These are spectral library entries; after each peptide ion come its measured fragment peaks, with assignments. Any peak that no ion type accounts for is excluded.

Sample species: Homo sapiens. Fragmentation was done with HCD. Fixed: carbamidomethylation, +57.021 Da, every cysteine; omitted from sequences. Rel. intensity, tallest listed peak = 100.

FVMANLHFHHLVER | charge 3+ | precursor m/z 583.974
- 1074.563: 10.7 "y8"
- 937.510: 23.9 "y7"
- 790.438: 20.0 "y6"
- 752.390: 83.1 "y12^2+"
- 686.872: 24.2 "y11^2+"
- 653.381: 14.9 "y5"
- 651.351: 12.5 "y10^2+"
- 594.327: 6.5 "y9^2+"
- 537.789: 12.9 "y8^2+"
- 516.317: 7.2 "y4"
- 403.231: 7.8 "y3"
- 247.146: 24.1 "b2"
- 229.120: 6.3 "int. VE"
- 219.151: 72.1 "a2"
- 201.125: 17.2 "int. VE-CO"
- 175.120: 15.2 "y1"
- 120.082: 100.0 "imm F"
- 110.072: 12.0 "imm H"
P(correct): 0.99

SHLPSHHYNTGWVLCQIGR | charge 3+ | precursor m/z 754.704
- 1603.763: 8.5 "y13"
- 1466.712: 16.3 "y12"
- 1303.656: 15.8 "y11"
- 1189.611: 10.5 "y10"
- 1088.566: 18.0 "y9"
- 1031.545: 7.5 "y8"
- 1019.507: 18.4 "y17^2+"
- 962.963: 43.0 "y16^2+"
- 954.458: 11.0 "y16-NH3^2+"
- 845.466: 27.6 "y7"
- 802.394: 8.5 "y13^2+"
- 796.387: 7.4 "b7"
- 758.854: 8.0 "b13^2+"
- 746.393: 39.3 "y6"
- 709.321: 11.7 "b12^2+"
- 659.320: 6.6 "b6"
- 633.313: 23.4 "y5"
- 616.286: 9.8 "b11^2+"
- 338.181: 58.3 "b3"
- 320.172: 12.0 "b3-H2O"
- 232.140: 6.7 "y2"
- 225.098: 100.0 "b2"
- 197.103: 7.8 "a2"
P(correct): 0.99

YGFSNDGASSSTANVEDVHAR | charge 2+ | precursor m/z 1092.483
- 1500.704: 68.1 "y15"
- 1443.682: 21.8 "y14"
- 1372.644: 100.0 "y13"
- 1285.599: 66.8 "y12"
- 1198.576: 64.9 "y11"
- 1111.551: 35.1 "y10"
- 1083.961: 56.3 "prec-NH3^2+"
- 1083.469: 10.4 "prec-H2O^2+"
- 1073.420: 29.4 "b11"
- 1010.497: 32.7 "y9"
- 939.461: 56.8 "y8"
- 908.905: 22.6 "y18^2+"
- 825.421: 31.3 "y7"
- 794.304: 9.4 "b8-H2O"
- 726.351: 61.9 "y6"
- 684.260: 11.1 "b6"
- 597.307: 33.9 "y5"
- 482.283: 78.4 "y4"
- 383.212: 67.0 "y3"
- 246.155: 35.9 "y2"
- 175.119: 34.6 "y1"
P(correct): 0.99

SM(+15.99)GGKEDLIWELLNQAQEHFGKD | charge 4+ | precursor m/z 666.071
- 1173.535: 13.0 "y10"
- 947.449: 33.3 "b9"
- 931.425: 22.7 "y8"
- 883.454: 10.0 "b9-CH4SO"
- 860.392: 9.6 "y7"
- 834.367: 44.7 "b8"
- 770.369: 11.4 "b8-CH4SO"
- 764.874: 11.7 "y13^2+"
- 721.278: 12.9 "b7"
- 700.353: 14.9 "y12^2+"
- 643.809: 13.3 "y11^2+"
- 603.287: 15.7 "y5"
- 587.267: 12.5 "y10^2+"
- 466.227: 16.6 "y4"
- 429.212: 14.3 "int. IWE"
- 319.161: 13.1 "y3"
- 316.129: 31.8 "int. WE"
- 243.109: 13.2 "int. NQ"
- 235.074: 10.8 "b2"
- 227.175: 10.4 "int. LI"
- 199.180: 18.7 "int. LI-CO"
- 186.123: 9.4 "int. GK"
- 159.092: 100.0 "imm W"
- 120.081: 14.4 "imm F"
- 110.071: 10.0 "imm H"
- 101.071: 9.4 "imm Q"
P(correct): 0.99